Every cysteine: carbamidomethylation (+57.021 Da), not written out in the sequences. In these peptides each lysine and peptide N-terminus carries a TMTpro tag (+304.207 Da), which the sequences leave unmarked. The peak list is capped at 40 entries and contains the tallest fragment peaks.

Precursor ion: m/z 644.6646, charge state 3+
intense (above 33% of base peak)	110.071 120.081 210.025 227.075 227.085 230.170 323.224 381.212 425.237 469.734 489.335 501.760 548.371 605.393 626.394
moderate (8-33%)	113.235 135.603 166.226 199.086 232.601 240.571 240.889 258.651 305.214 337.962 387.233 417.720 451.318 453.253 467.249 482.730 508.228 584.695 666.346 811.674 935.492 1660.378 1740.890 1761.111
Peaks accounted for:
y1 +K 451.318
y2 +P 548.371
y3 +G 605.393
b2 +IA 489.335
b3 +H 626.394
b4^2 +F 387.233
b5^2 +C 467.249
y6-CH4SO 935.492
b6-H2O^2 501.760
Imm-H 110.071
Imm-F 120.081
cleaved tag 305.214
Peptide: IAHFCSM(ox)CGPK
ID confidence: very high, 99%
Close rivals: n/a
PTMs: oxidation on M7
Formula: C71[13C]14H136N18[15N]4O22S3
Theoretical neutral mass: 1930.9713 Da
Mass error: +0.4 ppm
Explained intensity: 43%
Cleavages seen: 7 of 10
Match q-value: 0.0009
Precursor neutral mass: 1930.972 Da

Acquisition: enzyme=trypsin. Mass spectrometer used: Orbitrap Exploris 480. The software merged each recognised isotope cluster into one peak at charge 1.